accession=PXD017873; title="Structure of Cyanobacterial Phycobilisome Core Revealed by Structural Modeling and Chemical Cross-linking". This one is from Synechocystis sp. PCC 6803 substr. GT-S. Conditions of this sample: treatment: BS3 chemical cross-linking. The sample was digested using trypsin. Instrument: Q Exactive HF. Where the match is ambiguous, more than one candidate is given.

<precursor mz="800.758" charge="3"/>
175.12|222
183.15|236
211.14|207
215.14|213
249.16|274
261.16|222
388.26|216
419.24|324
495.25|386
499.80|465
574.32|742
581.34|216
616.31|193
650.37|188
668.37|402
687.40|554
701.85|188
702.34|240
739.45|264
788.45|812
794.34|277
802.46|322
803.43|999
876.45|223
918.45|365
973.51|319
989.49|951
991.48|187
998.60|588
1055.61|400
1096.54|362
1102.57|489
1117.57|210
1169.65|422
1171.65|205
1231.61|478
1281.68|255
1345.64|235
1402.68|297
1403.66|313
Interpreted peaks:
y3 +LQK 388.26
y5 +GE 574.32
y6 +L 687.40
y7 +T 788.45
y9 +PL 998.60
y9++ 499.80
y10 +G 1055.61
y11 +N 1169.65
b3 +VYR 419.24
b7 918.45
b8 +A 989.49
b8++ 495.25
b9 +L 1102.57
b10 +E 1231.61
b10++ 616.31
b12 +NG 1402.68
b12++ 701.85
y12-NH3 1281.68
internal PI-CO 183.15
internal PI 211.14
internal LT 215.14
b12++ iso1 702.34
Sequences that fit: {"VYRPIC(cam)EALENGPLTLGELQK": "secure, 99%"}
Monoisotopic mass: 2399.2519 Da; Matched intensity: 62%; Organism: Synechocystis sp.; Precursor neutral mass: 2399.252 Da; Residues whose order the peaks leave open: V1-R3, P4-E7, P13-L14, G17-E18, L19-K21